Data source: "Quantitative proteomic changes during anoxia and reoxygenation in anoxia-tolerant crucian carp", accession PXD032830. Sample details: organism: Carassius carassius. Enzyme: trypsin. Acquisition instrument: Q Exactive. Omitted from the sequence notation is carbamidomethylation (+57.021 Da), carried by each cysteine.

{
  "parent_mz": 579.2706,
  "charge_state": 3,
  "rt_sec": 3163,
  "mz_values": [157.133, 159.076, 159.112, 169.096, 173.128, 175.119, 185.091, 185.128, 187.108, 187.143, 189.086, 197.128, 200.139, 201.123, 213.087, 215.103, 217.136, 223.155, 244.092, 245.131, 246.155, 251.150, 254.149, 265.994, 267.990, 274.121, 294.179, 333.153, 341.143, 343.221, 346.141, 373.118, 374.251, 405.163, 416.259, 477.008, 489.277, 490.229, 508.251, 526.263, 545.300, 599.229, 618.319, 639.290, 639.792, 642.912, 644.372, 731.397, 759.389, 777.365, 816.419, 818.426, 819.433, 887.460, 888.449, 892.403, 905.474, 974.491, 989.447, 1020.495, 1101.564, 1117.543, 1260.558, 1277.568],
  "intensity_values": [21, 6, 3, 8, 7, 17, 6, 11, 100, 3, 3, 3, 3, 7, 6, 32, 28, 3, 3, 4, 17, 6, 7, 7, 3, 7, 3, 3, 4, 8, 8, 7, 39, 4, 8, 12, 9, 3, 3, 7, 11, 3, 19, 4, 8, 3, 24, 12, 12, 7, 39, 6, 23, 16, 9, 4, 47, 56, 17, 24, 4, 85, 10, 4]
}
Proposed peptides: {"DVMICPDSSLEDARK": 0.99}
Modifications: only the fixed ones
Chemical formula: C70H118N20O27S2
Precursor error: -1.0 ppm
Neutral mass: 1734.790 Da
Order not shown by the fragments: D1-V2, A13-K15
Marked peaks:
ion	m/z
int SL-CO	173.128
int PD-CO	185.091
a2	187.108
int SL	201.123
int PD	213.087
b2	215.103
int MI-CO	217.136
int MI	245.131
int IC	274.121
b3	346.141
int CPD	373.118
y3	374.251
int MIC	405.163
y4	489.277
y5	618.319
y11++	639.290
y6	731.397
y7	818.426
y8-H2O	887.460
y8-NH3	888.449
y8	905.474
y9	1020.495
y10	1117.543
y11-NH3	1260.558
y11	1277.568